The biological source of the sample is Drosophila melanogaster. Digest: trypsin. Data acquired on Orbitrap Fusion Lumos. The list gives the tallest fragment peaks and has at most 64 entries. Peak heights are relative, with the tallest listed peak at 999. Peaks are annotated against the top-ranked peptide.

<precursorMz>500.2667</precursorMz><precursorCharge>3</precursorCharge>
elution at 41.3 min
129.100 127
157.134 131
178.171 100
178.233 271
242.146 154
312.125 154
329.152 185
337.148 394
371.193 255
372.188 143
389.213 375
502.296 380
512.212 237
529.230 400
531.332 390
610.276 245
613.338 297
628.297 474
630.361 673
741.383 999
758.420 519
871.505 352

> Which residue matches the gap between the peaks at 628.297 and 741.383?
The gap comes to 113.086. The residue that fits is leucine or isoleucine (L/I), residue mass 113.084.

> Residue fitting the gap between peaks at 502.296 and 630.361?
The gap is 128.065, which matches glutamine (Q), residue mass 128.059.

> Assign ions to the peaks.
[(389.213, "y3+"), (502.296, "y4+"), (630.361, "y5+"), (758.420, "y6+"), (871.505, "y7+"), (329.152, "b3+"), (529.230, "b5+"), (628.297, "b6+"), (741.383, "b7+"), (372.188, "y3-NH3+"), (613.338, "y5-NH3+"), (371.193, "internal AEAV")]

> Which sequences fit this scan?
QEAEAVLQQLNQK (high, 99%)

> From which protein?
Elongation factor 1-gamma (eEF1gamma, Q9NJH0), residues 129 to 141.

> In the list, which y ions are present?
y3, y4, y5, y6 and y7.